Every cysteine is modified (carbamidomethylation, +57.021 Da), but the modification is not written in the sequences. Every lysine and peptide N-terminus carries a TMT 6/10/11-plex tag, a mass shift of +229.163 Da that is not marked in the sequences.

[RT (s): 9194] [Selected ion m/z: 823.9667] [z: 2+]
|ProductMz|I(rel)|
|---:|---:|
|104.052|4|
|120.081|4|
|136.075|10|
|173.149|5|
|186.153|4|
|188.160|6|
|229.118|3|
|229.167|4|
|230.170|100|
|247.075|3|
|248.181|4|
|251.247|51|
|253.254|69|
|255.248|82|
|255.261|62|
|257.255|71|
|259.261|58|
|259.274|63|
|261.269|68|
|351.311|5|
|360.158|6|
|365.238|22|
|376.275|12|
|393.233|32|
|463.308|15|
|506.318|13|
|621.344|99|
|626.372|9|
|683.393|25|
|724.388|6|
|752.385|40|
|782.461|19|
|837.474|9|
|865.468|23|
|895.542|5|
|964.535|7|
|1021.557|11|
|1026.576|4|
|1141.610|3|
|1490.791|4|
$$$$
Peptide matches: {"YLDMIVGYSK": 0.99}
Mods: only the fixed ones | Molecular formula: C71[13C]8H125N13[15N]2O20S | Monoisotopic mass: 1645.9155 Da | Precursor mass error: +2.0 ppm | Matched intensity: 46% | Backbone bonds with an ion: 9 of 9 | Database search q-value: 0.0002 | Protein match: Vitellogenin (MGAL_10B083961, A0A8B6F3S5) | Position in protein: 358-367 | Protein's organism: Mytilus galloprovincialis | Observed mass: 1645.919 Da | Residues the ladder does not order: none
Interpreted peaks:
- 376.275: y1
- 463.308: y2
- 626.372: y3
- 683.393: y4
- 782.461: y5
- 895.542: y6
- 1026.576: y7
- 1141.610: y8
- 393.233: b1
- 506.318: b2
- 621.344: b3
- 752.385: b4
- 865.468: b5
- 964.535: b6
- 1021.557: b7
- 365.238: a1
- 724.388: a4
- 837.474: a5
- 360.158: internal-LDM
- 104.052: immonium M
- 136.075: immonium Y
- 230.170: intact tag

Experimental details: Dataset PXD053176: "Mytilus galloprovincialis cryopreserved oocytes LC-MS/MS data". The sample originates from Mytilus galloprovincialis. Sample conditions: material: oocytes; multiplexed conditions: seawater control, DMSO 1.5 M, ethylene glycol 1.5 M, each cryoprotectant with flash freezing or monitored slow freezing; fraction: 6. The proteins had been digested by trypsin. MS/MS acquired on LTQ Orbitrap Elite.